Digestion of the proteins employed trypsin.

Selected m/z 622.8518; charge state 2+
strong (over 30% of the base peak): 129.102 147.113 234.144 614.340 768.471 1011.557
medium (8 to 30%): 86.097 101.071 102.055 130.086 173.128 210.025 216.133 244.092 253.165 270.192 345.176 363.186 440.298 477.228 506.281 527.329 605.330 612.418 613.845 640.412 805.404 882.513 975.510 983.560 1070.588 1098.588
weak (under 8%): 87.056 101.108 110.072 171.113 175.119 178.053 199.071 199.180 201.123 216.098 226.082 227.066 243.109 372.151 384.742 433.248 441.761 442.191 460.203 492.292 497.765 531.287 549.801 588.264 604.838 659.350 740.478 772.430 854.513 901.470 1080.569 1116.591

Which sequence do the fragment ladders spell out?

The precursor at m/z 622.8518, charge 2+, has a neutral mass of 1243.689 Da.

Reading the y ions from the C-terminus, with water plus a proton (19.018) as the start:
y1 147.113: +128.095 = K
y2 234.144: +87.031 = S
y3 363.186: +129.042 = E
y4 477.228: +114.042 = N
y 805.404: +328.176 = a stretch of undetermined residues
y 975.510: +170.106 = a gap that may be A + V, or G + L/I (this step gives no order)
End of the y ladder to MH+: 269.19 = a gap that may be L/I + R (this step gives no order)

b series (read from the N-terminus; start 1.007, a proton):
b2 270.192: +269.185 = a gap that may be L/I + R (this step gives no order)
b4 440.298: +170.106 = a gap that may be A + V, or G + L/I (this step gives no order)
b5 527.329: +87.031 = S
b6 640.412: +113.083 = L/I
b7 768.471: +128.059 = Q
b8 882.513: +114.042 = N
b9 1011.557: +129.044 = E
b10 1098.588: +87.031 = S
MH+ minus water minus the last b ion: 128.10 = K

Putting the steps together: <gap 269.185><gap 170.106>SLQNESK. This is not a full sequence. L = Leu or Ile.

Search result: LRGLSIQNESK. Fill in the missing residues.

Gap 269.185 -> LR (269.185)
Gap 170.106 -> GL (170.106)
The peptide's calculated mass is 1243.688 Da.

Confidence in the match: very strong, 99%
Annotation: 86.097: immonium L/I, 87.056: immonium N, 101.071: immonium Q, 101.108: immonium K, 102.055: immonium E, 129.102: y1-H2O, 130.086: y1-NH3, 147.113: y1, 171.113: int GL, 173.128: int LS-CO, 201.123: int LS, 216.098: int NE-CO, 216.133: y2-H2O, 226.082: int NE-H2O, 234.144: y2, 243.109: int QN, 244.092: int NE, 253.165: b2-NH3, 270.192: b2, 345.176: y3-H2O, 363.186: y3, 372.151: int QNE, 384.742: b7 2+, 433.248: b8-NH3 2+, 440.298: b4, 441.761: b8 2+, 460.203: y4-NH3, 477.228: y4, 497.765: b9-NH3 2+, 506.281: b9 2+, 527.329: b5, 549.801: b10 2+, 588.264: y5-NH3, 612.418: a6, 613.845: precursor-H2O 2+, 614.340: precursor-NH3 2+, 640.412: b6, 740.478: a7, 768.471: b7, 805.404: y7, 854.513: a8, 882.513: b8, 975.510: y9, 983.560: a9, 1011.557: b9, 1070.588: a10, 1080.569: b10-H2O, 1098.588: b10